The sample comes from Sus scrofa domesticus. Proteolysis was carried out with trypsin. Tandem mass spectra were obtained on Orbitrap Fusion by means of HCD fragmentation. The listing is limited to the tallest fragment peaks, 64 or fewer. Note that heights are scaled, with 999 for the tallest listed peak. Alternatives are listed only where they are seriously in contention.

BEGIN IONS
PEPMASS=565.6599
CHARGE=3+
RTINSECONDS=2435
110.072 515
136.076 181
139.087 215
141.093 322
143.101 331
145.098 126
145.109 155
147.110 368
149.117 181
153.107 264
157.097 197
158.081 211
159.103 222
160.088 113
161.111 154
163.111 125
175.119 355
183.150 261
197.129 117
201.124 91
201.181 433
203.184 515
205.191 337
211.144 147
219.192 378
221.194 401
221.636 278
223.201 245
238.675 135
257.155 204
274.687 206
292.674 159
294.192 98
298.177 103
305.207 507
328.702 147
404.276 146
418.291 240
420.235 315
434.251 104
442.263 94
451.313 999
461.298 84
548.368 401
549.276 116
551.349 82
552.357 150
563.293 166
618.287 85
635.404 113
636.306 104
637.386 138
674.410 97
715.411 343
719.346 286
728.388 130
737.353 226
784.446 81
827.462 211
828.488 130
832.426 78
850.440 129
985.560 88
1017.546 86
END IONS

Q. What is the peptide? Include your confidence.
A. (itraq8)-DESTIPLSPK(itraq8) (0.99)

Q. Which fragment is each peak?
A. y1+ (451.313), y2+ (548.368), y2++ (274.687), y3+ (635.404), b1+ (420.235), b2+ (549.276), b3+ (636.306), b4+ (737.353), b5+ (850.440), b4-H2O+ (719.346), b5-H2O+ (832.426), whole tag (305.207)

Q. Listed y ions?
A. y1, y2 and y3.

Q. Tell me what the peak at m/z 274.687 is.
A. The peak at m/z 274.687 is assigned to y2++, which represents the last 2 residues (PK), charge 2+.

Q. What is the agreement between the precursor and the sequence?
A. Using the theoretical m/z of 565.6643, one obtains an error of -7.8 ppm.

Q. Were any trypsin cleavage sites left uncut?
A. Zero.